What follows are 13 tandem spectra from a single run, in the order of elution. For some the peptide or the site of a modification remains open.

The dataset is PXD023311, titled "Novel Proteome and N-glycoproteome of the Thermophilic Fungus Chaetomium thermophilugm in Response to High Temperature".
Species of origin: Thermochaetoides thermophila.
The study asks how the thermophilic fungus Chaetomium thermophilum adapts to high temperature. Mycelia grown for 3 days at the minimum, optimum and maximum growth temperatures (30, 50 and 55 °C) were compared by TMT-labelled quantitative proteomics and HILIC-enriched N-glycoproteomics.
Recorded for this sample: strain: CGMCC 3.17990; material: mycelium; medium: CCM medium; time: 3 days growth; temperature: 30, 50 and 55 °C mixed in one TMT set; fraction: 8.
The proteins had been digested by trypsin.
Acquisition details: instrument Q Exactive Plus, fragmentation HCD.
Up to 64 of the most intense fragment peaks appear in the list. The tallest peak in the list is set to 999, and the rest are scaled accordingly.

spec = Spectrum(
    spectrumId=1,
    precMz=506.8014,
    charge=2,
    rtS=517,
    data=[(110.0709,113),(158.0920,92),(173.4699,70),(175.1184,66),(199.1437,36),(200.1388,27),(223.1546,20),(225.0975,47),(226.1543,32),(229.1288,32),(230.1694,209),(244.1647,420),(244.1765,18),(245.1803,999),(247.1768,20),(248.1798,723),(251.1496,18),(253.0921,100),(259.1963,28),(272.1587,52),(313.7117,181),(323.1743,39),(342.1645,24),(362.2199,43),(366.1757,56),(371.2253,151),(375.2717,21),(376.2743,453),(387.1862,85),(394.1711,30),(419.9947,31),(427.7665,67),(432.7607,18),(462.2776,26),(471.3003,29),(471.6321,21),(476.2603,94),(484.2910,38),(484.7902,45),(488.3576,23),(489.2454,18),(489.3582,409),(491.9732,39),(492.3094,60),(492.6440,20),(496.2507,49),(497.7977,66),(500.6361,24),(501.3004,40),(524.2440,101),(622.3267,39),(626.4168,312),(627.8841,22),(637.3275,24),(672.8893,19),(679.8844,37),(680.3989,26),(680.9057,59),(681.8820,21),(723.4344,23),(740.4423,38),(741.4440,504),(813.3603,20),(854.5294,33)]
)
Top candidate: unknown
Observed mass: 1011.588 Da

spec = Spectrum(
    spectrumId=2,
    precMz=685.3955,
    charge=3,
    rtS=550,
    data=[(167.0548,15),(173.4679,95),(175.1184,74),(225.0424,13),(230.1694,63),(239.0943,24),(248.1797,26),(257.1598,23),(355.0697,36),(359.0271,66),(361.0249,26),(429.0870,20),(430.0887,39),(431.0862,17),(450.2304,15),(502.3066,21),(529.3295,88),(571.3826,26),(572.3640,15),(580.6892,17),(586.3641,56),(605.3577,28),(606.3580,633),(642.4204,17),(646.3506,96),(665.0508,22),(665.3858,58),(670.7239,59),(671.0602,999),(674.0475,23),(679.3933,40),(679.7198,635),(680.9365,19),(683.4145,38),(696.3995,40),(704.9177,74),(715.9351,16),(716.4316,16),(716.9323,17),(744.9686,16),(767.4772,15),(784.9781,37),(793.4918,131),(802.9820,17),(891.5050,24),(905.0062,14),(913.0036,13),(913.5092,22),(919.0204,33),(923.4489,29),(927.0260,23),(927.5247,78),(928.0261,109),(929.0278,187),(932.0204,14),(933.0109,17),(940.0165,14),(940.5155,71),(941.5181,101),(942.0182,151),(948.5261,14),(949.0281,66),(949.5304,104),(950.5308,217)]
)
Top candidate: unassigned
Observed mass: 2053.165 Da

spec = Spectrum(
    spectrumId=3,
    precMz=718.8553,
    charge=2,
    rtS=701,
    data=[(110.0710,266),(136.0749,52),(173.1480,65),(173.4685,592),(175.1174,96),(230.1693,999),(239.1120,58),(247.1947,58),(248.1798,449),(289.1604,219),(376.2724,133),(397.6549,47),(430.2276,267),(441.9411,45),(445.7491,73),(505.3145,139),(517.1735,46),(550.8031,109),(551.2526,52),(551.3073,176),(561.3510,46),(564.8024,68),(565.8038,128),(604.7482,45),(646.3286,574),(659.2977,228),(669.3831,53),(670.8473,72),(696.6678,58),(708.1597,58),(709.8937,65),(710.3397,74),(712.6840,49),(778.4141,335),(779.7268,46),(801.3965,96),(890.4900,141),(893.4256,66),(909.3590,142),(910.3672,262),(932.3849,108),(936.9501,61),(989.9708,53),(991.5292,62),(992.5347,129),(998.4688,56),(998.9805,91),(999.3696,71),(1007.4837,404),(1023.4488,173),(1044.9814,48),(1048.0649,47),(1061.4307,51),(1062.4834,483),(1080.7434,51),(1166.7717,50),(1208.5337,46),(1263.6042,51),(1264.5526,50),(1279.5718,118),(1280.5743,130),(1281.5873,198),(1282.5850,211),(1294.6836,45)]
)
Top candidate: not identified
Observed mass: 1435.696 Da

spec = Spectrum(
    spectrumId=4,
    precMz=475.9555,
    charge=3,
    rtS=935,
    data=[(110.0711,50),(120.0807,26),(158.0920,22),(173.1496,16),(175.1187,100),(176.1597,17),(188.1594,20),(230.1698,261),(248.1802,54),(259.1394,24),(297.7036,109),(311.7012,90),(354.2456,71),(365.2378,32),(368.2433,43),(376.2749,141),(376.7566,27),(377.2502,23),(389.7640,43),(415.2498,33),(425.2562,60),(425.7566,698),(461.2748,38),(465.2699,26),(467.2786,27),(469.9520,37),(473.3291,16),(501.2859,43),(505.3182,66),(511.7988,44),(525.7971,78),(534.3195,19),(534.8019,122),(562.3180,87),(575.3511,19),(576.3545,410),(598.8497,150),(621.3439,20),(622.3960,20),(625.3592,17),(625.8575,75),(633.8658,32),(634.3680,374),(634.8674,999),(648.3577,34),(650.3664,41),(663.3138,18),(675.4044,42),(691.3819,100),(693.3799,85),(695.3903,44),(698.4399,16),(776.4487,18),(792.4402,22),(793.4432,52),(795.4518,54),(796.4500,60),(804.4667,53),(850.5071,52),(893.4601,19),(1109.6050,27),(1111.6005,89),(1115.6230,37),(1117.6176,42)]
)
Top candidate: unknown
Observed mass: 1424.845 Da

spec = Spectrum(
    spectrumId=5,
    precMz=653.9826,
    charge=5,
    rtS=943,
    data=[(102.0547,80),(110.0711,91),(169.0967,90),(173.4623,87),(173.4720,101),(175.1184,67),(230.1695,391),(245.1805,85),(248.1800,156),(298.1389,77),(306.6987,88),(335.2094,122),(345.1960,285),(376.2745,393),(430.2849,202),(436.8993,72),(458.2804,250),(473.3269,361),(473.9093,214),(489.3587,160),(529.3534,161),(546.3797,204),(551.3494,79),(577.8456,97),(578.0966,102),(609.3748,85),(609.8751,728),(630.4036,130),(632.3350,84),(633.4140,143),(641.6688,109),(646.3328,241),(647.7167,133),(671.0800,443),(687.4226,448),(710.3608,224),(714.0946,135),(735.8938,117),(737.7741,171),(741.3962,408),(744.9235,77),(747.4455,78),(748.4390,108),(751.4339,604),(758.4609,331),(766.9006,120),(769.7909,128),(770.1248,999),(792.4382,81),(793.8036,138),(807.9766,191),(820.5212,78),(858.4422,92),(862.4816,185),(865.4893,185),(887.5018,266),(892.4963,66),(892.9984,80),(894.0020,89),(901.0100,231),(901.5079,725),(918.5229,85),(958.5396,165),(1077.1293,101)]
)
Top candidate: [+229.1629]-VTVTGAEAPAEPYK[+229.1629]SEK[+229.1629]PLHPK[+229.1629] (very strong, 99%)
Protein match: glutamate--tRNA ligase (CTHT_0024950, G0S5P0) | Observed mass: 3264.877 Da
Peaks accounted for:
- y14+++, 770.1248
- b5, 687.4226
- y11+++, 671.0800
- y1, 376.2745
- whole tag, 230.1695
- y2, 473.3269
- b6, 758.4609
- b7, 887.5018
- b2, 430.2849
- y13+++, 737.7741
- b8, 958.5396
- b3, 529.3534
- y15+++, 793.8036
- y12+++, 714.0946
- b4, 630.4036
- imm. H, 110.0711
- imm. E, 102.0547
- y5, 820.5212
- internal-EAP, 298.1389

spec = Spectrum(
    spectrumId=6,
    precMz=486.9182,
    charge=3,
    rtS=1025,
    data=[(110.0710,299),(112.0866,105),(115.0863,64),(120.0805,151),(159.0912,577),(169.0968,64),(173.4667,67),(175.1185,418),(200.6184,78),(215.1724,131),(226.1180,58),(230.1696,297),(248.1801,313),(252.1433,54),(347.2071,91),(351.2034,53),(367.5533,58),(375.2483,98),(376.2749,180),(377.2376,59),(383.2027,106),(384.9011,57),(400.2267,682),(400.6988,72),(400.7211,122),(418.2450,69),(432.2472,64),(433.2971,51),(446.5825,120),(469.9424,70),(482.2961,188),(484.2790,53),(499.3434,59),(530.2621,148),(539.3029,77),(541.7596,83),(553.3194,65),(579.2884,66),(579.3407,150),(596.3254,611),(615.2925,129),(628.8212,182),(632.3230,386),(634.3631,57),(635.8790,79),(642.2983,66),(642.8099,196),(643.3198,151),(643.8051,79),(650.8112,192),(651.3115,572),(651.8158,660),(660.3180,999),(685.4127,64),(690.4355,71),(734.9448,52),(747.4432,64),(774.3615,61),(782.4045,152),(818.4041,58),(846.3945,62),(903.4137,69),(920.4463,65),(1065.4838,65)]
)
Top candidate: none found
Observed mass: 1457.733 Da

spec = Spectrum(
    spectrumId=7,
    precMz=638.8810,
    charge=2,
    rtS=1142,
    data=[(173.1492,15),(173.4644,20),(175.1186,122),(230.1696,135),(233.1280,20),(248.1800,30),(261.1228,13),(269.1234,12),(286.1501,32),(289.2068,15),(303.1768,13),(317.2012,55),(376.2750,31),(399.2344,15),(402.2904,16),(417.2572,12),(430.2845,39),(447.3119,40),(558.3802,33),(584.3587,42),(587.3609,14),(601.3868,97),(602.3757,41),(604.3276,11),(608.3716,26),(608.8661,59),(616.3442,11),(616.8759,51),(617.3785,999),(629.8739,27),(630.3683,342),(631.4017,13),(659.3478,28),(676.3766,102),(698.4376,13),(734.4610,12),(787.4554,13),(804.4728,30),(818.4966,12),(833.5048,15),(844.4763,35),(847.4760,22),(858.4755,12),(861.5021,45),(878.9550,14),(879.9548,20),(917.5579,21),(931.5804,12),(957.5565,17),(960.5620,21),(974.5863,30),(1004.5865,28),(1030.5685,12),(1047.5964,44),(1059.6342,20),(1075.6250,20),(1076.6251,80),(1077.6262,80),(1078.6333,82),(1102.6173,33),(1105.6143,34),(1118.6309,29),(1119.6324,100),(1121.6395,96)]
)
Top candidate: [+229.1629]-SLAGAGTGGK[+229.1629] (weak, 40%)
Observed mass: 1275.747 Da
Peaks accounted for:
- precursor-NH3++, 630.3683
- whole tag, 230.1696
- b1, 317.2012
- b2, 430.2845
- b8, 844.4763
- y1, 376.2750
- precursor-H2O++, 629.8739
- y8, 847.4760
- y9, 960.5620
- a2, 402.2904
- a1, 289.2068
- b7, 787.4554

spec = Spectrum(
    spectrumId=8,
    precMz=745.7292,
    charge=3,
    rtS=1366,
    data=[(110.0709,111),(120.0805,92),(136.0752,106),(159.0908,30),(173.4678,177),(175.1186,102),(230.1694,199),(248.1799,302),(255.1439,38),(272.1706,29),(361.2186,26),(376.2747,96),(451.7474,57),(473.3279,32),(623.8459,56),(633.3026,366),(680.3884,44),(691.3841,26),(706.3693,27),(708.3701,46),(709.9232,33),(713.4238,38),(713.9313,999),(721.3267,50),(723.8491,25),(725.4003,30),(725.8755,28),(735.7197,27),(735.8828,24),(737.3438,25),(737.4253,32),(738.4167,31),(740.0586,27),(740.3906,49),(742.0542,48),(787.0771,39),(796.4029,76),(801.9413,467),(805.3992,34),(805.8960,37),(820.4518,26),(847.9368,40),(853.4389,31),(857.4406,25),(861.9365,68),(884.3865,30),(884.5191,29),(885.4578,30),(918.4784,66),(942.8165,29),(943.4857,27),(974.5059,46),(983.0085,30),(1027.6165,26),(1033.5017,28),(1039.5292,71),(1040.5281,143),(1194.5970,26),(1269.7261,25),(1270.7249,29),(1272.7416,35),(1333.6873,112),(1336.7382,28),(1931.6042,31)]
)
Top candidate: [+229.1629]-SSNDLRPYVTC[+57.0215]SLLQPR (very strong, 98%)
Protein match: Phosphoinositide phospholipase C (CTHT_0007830, G0RYT5) | Observed mass: 2234.166 Da
Peaks accounted for:
- y13++, 801.9413
- b4, 633.3026
- whole tag, 230.1694
- y11, 1333.6873
- imm. Y, 136.0752
- y1, 175.1186
- b13++, 861.9365
- b14++, 918.4784
- b6++, 451.7474
- precursor-NH3+++ isotope, 740.3906
- y8, 974.5059
- y6, 713.4238
- y2-NH3, 255.1439
- b12++ isotope, 805.8960
- b12++, 805.3992
- b6-NH3, 885.4578
- y2, 272.1706
- precursor-NH3+++, 740.0586

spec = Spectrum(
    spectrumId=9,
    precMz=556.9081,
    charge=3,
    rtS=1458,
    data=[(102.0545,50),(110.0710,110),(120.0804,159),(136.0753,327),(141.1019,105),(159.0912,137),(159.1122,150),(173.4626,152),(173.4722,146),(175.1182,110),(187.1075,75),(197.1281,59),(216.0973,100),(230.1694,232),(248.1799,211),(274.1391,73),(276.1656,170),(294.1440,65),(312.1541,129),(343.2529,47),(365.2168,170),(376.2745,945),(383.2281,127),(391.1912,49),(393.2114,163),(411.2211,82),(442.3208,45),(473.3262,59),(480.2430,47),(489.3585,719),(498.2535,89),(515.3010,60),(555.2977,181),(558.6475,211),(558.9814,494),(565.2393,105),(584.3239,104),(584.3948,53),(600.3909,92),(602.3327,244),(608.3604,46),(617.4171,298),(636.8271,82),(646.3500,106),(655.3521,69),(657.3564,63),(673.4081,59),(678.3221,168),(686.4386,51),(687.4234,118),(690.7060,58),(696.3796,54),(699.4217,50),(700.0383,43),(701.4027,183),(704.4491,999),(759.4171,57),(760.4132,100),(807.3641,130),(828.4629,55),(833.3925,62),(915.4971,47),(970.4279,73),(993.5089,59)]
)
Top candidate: no peptide assigned
Observed mass: 1667.702 Da

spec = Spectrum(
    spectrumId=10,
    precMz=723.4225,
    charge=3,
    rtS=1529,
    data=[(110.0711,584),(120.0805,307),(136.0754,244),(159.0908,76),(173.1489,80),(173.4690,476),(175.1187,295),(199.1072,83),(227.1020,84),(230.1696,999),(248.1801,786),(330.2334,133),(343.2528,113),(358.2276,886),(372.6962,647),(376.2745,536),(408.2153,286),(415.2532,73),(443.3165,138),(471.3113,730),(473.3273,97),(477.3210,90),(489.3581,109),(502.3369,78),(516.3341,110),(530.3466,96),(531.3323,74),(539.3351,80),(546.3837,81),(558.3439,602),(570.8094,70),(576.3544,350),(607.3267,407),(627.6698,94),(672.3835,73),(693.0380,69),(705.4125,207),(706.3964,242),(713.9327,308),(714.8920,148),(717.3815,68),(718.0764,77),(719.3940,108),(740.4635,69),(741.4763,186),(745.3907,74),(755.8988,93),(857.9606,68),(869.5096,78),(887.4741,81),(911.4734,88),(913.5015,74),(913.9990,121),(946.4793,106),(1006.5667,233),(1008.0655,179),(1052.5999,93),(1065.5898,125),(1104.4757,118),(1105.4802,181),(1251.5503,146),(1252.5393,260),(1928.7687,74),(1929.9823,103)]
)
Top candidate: unidentified
Observed mass: 2167.246 Da

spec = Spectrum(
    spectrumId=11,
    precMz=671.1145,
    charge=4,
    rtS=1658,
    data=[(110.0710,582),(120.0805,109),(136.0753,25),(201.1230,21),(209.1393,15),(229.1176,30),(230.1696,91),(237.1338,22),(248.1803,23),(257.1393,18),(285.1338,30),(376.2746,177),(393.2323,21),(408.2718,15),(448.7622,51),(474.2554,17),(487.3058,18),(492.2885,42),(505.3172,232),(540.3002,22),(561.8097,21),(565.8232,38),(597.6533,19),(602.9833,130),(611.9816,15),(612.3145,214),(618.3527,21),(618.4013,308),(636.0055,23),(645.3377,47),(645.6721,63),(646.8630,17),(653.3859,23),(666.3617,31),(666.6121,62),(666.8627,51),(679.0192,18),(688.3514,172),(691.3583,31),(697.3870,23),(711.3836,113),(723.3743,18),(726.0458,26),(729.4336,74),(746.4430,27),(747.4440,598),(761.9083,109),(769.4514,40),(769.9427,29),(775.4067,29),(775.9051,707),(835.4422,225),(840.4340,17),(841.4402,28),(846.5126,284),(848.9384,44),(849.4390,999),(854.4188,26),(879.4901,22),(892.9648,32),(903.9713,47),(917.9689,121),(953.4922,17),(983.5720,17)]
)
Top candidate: not identified
Observed mass: 2680.429 Da
Some peaks fit a peptide that may have been co-isolated: [+229.1629]-YFLSRPEIGEEFHVELEK[+229.1629] [z=4] - y1 376.2746, y2 505.3172, b2 540.3002, y3 618.4013, b3 653.3859, y4 747.4440, y5 846.5126, y6 983.5720

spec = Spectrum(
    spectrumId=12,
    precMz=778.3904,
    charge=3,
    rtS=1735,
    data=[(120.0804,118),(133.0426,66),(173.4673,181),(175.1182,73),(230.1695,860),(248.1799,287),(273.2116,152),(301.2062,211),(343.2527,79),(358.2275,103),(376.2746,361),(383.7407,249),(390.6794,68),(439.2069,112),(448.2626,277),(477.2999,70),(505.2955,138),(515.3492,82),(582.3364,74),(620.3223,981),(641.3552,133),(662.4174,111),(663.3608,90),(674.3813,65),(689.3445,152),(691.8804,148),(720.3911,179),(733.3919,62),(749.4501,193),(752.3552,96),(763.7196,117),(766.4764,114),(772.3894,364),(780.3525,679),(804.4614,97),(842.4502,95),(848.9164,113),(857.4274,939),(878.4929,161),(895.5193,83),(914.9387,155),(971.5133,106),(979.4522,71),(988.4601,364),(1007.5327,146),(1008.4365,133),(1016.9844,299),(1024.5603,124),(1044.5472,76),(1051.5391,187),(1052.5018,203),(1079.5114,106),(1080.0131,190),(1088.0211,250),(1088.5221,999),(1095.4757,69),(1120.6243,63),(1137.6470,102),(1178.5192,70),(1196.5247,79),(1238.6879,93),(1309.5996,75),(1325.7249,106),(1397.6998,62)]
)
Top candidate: no reliable match
Observed mass: 2332.149 Da

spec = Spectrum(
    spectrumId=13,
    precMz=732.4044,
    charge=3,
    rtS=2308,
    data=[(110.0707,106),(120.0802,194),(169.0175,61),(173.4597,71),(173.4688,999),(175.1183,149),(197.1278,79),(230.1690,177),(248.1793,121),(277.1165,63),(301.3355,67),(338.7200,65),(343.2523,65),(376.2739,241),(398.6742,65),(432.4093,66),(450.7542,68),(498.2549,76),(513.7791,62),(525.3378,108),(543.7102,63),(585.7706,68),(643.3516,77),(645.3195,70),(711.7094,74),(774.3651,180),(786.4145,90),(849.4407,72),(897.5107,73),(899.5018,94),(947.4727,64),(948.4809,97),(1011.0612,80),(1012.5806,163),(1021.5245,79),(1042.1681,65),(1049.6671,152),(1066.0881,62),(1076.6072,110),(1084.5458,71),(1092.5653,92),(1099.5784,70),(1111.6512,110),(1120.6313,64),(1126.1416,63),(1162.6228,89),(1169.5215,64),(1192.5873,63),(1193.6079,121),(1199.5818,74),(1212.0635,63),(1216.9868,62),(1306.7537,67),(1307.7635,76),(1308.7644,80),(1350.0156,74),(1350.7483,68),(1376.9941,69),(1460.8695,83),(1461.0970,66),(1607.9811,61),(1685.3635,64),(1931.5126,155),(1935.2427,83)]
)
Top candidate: no reliable match
Observed mass: 2194.191 Da